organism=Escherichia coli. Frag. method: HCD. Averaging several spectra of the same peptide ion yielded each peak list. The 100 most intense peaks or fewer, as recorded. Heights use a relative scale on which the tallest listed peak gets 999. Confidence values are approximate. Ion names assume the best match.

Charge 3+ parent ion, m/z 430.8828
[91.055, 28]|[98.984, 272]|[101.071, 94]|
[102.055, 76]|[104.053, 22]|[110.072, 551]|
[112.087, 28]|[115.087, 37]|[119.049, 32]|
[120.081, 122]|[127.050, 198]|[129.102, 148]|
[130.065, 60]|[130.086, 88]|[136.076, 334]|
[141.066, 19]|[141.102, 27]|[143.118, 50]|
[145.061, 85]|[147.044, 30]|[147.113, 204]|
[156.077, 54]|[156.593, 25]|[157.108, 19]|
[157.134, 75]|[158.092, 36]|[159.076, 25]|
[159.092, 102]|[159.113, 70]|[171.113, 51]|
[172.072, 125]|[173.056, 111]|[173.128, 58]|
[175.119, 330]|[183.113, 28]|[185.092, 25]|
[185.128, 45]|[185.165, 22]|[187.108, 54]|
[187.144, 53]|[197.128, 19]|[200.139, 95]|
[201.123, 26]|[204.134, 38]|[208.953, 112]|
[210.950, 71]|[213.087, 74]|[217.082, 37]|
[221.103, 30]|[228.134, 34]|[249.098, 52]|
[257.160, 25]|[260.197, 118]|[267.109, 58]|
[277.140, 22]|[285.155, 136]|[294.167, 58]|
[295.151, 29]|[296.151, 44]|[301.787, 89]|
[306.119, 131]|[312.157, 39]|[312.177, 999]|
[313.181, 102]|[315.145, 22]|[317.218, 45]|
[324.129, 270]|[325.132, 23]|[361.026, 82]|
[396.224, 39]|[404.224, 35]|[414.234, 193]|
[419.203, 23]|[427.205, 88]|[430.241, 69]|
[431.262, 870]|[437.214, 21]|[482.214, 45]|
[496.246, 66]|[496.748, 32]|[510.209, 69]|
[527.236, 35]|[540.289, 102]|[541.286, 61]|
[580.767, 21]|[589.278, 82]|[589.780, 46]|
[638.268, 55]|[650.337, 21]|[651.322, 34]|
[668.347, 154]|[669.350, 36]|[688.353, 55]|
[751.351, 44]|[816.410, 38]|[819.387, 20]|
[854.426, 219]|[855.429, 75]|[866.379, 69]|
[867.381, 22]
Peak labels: imm. Q (101.071), imm. E (102.055), imm. H (110.072), imm. R-17 (112.087), a2 (143.118), y2(2+) (156.593), y1-18 (157.108), y1-17 (158.092), imm. W (159.092), b2 (171.113), y1 (175.119), y2-18 (294.167), y2-17 (295.151), int(GEH-18) (306.119), y2 (312.177), y2 M+1 (313.181), int(GEH) (324.129), int(GEH) M+1 (325.132), b4-18 (419.203), y3 (427.205), b4 (437.214), y7(2+) (496.246), y7(2+) M+1 (496.748), int(GEHW) (510.209), y4 (540.289), y4 M+1 (541.286), y9-17(2+) (580.767), y9(2+) (589.278), y9(2+) M+1 (589.780), y5-18 (650.337), y5-17 (651.322), y5 (668.347), y5 M+1 (669.350), b6 (751.351), y6 (854.426), y6 M+1 (855.429)
ID: LGEHWQLDHR
Probability correct: 0.99
Molecular formula: C57H83N19O16
Calculated mass: 1289.6265 Da
Matched intensity: 44%
Bond coverage: 9 of 9
Source protein: Protein AmpE (ampE, P0AE14)
Protein positions: 18-27
Protein's organism: Escherichia coli
Order not shown by the fragments: none